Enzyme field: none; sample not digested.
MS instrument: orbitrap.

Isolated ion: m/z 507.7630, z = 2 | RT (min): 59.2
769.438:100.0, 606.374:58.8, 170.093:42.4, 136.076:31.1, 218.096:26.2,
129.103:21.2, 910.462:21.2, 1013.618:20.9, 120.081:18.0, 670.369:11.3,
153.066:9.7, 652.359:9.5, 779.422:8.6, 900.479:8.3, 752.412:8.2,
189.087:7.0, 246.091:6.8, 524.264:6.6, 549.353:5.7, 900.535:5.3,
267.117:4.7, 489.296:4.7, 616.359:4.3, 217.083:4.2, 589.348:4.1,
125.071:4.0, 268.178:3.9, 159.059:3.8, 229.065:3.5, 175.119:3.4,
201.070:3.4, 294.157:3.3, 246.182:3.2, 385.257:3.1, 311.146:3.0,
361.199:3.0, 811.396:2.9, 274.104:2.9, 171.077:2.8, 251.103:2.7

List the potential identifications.
NMYGFRKV 99%

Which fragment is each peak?
- immonium F, 120.081
- immonium Y, 136.076
- a2, 218.096
- b2-NH3, 229.065
- b2, 246.091
- y2, 246.182
- int GFR, 361.199
- y3-NH3, 385.257
- int GFRK, 489.296
- int YGFR, 524.264
- y4, 549.353
- y5-NH3, 589.348
- y5, 606.374
- y6-NH3, 752.412
- y6, 769.438
- y7, 900.479